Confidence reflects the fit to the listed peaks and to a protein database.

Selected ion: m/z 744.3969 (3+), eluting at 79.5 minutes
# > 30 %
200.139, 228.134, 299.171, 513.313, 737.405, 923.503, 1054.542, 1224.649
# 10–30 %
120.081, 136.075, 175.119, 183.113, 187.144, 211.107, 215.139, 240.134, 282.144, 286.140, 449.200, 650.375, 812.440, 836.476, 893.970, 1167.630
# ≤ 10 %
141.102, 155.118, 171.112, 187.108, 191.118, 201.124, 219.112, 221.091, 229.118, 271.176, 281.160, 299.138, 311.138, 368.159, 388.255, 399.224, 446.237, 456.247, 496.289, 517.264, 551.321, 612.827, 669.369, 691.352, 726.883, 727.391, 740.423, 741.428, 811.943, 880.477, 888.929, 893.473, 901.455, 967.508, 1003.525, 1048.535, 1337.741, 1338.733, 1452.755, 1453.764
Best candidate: NLAFYGLDLGLMSVSHPAAVR (prob. 0.90)
Calculated monoisotopic mass: 2230.1569 Da | Species: Mycobacterium tuberculosis | Stretches of unproven order: N1-L2, G6-L7, P17-V20
Ions assigned: 175.119 is y1; 513.313 is y5; 650.375 is y6; 737.405 is y7; 836.476 is y8; 923.503 is y9; 1054.542 is y10; 1167.630 is y11; 1224.649 is y12; 612.827 is y12++; 1337.741 is y13; 669.369 is y13++; 1452.755 is y14; 726.883 is y14++; 811.943 is y16++; 893.473 is y17++; 228.134 is b2; 299.171 is b3; 446.237 is b4; 496.289 is y5-NH3; 211.107 is b2-NH3; 281.160 is b3-H2O; 282.144 is b3-NH3; 200.139 is a2; 271.176 is a3; 171.112 is int(GL); 187.108 is int(SV); 191.118 is int(AF-CO); 201.124 is int(LD-CO); 219.112 is int(AF); 221.091 is int(YG); 229.118 is int(LD); 240.134 is int(PAA); 286.140 is int(GLD); 311.138 is int(FY); 368.159 is int(FYG); 399.224 is int(GLDL); 449.200 is int(YGLD); 120.081 is imm F; 136.075 is imm Y; 727.391 is y14++ isotope; 893.970 is y17++ isotope; 1338.733 is y13 isotope; 1453.764 is y14 isotope

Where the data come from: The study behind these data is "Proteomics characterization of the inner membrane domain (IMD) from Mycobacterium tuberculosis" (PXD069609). Source organism: Mycobacterium tuberculosis TBR27. The sample: material: inner membrane domain fraction; medium: Middlebrook 7H9 with OADC. The sample was digested using trypsin. Data acquired on Q Exactive.